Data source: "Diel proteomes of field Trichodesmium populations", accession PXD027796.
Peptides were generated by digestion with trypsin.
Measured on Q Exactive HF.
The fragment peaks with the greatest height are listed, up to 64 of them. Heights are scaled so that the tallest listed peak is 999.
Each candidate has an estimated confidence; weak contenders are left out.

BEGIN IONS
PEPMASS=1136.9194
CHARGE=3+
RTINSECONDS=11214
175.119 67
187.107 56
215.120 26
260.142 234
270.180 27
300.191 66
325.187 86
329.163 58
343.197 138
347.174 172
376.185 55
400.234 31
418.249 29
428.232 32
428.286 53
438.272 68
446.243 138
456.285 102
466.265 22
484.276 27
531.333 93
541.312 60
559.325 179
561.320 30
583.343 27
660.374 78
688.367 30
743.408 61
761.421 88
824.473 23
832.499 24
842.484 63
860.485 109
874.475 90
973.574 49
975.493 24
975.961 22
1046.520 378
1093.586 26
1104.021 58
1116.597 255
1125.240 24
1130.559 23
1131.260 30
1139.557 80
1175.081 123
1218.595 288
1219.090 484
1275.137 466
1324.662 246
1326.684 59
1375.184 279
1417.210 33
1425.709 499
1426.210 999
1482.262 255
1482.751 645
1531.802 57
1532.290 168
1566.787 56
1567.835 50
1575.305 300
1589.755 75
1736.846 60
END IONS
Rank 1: MKSVITTVVTAADAAGRFPSSSDLESVQGSIQR
Chance of being right: 99%
Precursor error: +0.3 ppm
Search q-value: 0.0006
Measured neutral mass: 3407.736 Da
What each peak is:
* 1426.210 = y28(2+) isotope
* 1482.751 = y29(2+) isotope
* 1425.709 = y28(2+)
* 1275.137 = y25(2+)
* 1046.520 = y20(2+)
* 1575.305 = y31(2+)
* 1375.184 = y27(2+)
* 1482.262 = y29(2+)
* 1116.597 = y10
* 1324.662 = y26(2+)
* 260.142 = b2
* 559.325 = b5
* 347.174 = b3
* 343.197 = internal-VTAA
* 446.243 = b4
* 1175.081 = y23(2+)
* 860.485 = b8
* 531.333 = a5
* 874.475 = y8
* 761.421 = b7
* 1139.557 = y22(2+)
* 660.374 = b6
* 1589.755 = y15
* 175.119 = y1
* 300.191 = internal-SVI
* 842.484 = b8-H2O
* 743.408 = b7-H2O
* 1736.846 = y16
* 541.312 = b5-H2O
* 1104.021 = y21(2+)
* 329.163 = b3-H2O
* 1531.802 = y30(2+)
* 1566.787 = y31-NH3(2+)
* 187.107 = internal-SV
* 428.286 = internal-KSVI
* 1417.210 = y28-NH3(2+)
* 428.232 = b4-H2O
* 688.367 = y6
* 1131.260 = parent-NH3(3+)
* 418.249 = a4
* 975.493 = y18(2+)
* 832.499 = a8
* 1130.559 = y22-H2O(2+)